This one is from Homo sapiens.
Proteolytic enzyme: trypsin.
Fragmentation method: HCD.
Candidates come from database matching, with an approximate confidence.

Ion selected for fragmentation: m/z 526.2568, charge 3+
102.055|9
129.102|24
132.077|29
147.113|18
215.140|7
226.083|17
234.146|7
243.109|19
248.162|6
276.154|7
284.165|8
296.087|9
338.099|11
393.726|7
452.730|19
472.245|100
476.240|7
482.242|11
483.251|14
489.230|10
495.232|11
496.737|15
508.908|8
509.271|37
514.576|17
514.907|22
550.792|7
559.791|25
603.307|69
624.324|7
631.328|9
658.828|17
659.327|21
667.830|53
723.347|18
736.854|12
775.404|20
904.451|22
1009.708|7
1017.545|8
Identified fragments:
mz,ion
102.055,immonium E
129.102,y1-H2O
147.113,y1
215.140,internal-TL
226.083,b2-NH3
243.109,b2
248.162,y2
452.730,y7²⁺
509.271,y8²⁺
550.792,y9-H2O²⁺
559.791,y9²⁺
603.307,y10²⁺
658.828,y11-H2O²⁺
659.327,y11-NH3²⁺
667.830,y11²⁺
723.347,y12-NH3²⁺
775.404,y6
904.451,y7
1017.545,y8
Best match: NQESTLEENRQTK (firm)
Molecular formula: C62H105N21O27; Monoisotopic mass: 1575.7489 Da; Intensity explained: 56%; Cleavages seen: 8 of 12; Protein: G protein-regulated inducer of neurite outgrowth 3 (GPRIN3, Q6ZVF9); Protein positions: 588-600; Observed mass: 1575.749 Da